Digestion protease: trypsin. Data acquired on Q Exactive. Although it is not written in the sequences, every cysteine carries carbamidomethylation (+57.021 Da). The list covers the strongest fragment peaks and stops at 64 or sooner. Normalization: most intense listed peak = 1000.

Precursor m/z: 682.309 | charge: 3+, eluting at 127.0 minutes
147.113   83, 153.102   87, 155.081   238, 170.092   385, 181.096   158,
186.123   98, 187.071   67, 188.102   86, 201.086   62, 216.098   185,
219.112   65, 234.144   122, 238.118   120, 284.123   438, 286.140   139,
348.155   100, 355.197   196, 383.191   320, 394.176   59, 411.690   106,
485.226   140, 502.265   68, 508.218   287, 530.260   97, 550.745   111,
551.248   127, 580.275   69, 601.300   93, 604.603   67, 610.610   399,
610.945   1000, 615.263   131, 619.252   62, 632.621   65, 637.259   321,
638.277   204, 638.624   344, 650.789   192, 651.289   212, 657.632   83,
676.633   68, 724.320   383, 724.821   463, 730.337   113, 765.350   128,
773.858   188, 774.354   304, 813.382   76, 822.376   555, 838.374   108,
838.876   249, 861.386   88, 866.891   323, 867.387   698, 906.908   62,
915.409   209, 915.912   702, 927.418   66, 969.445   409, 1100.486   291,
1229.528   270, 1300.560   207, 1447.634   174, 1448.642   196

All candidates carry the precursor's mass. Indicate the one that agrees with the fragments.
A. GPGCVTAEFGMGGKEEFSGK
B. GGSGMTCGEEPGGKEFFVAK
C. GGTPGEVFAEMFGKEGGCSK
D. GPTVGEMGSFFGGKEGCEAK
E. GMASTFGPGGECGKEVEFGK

Answer: C

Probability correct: 99%
Fragment annotation:
147.11,y1
188.10,a3
216.10,b3
234.14,y2
284.12,internal-PGE
286.14,internal-GEV
348.16,internal-FAE
383.19,internal-PGEV
394.18,y3
411.69,y8^2+
485.23,y9^2+
508.22,y5
530.26,internal-PGEVF
550.75,y10^2+
551.25,y10^2+ isotope
580.28,b7-H2O
601.30,internal-PGEVFA
610.61,y17^3+
615.26,y11^2+
619.25,y6-H2O
637.26,y6
650.79,y12^2+
651.29,y12^2+ isotope
676.63,precursor-NH3^3+
724.32,y13^2+
724.82,y13^2+ isotope
765.35,y7
773.86,y14^2+
774.35,y14^2+ isotope
822.38,y8
838.37,y15^2+
866.89,y16^2+
906.91,y17-NH3^2+
915.41,y17^2+
927.42,b10-H2O
969.45,y9
1100.49,y10
1229.53,y11
1300.56,y12
1447.63,y13
1448.64,y13 isotope